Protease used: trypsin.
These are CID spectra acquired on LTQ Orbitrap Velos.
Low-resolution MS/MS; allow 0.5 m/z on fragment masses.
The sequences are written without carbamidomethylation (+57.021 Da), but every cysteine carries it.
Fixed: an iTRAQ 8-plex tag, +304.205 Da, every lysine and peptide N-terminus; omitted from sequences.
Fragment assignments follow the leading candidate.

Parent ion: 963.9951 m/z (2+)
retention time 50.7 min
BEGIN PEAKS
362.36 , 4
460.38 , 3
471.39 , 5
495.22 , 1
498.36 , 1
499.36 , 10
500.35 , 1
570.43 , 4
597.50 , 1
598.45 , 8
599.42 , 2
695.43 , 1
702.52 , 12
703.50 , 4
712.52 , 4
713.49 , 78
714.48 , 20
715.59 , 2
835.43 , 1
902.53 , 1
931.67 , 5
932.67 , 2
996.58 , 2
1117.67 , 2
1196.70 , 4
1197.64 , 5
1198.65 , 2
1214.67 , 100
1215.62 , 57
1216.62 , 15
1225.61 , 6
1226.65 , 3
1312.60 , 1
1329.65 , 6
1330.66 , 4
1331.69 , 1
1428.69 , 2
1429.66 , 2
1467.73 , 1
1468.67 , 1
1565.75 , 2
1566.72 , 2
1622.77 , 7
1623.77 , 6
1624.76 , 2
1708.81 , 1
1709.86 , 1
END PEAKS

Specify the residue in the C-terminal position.
Arginine (R).

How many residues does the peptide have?
Length: 15 residues.

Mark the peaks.
460.38 [y4]; 702.52 [y6]; 931.67 [y8]; 1117.67 [y10]; 1214.67 [y11]; 1329.65 [y12]; 1428.69 [y13]; 362.36 [b1]; 499.36 [b2]; 598.45 [b3]; 713.49 [b4]; 996.58 [b7]; 1225.61 [b9]; 1467.73 [b11]; 1196.70 [y11-H2O]; 695.43 [b4-H2O]; 1622.77 [b13-NH3]; 471.39 [a2]; 570.43 [a3]; 500.35 [b2 13C]; 599.42 [b3 13C]; 703.50 [y6 13C]; 714.48 [b4 13C]; 932.67 [y8 13C]; 1215.62 [y11 13C]; 1226.65 [b9 13C]; 1330.66 [y12 13C]; 1429.66 [y13 13C]; 1468.67 [b11 13C]; 1623.77 [b13-NH3 13C]

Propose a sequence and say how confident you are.
1. GHVDPGENDLETALR | confident, 99%

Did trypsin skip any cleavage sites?
None present.

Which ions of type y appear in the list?
y4, y6, y8, y10, y11, y12 and y13.

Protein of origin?
Bis(5'-nucleosyl)-tetraphosphatase [asymmetrical] (Nudt2, Q6PEC0, Rattus norvegicus), residues 43 to 57.

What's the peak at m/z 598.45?
The ion observed at m/z 598.45 is b3. It represents the first 3 residues (GHV), charge 1+.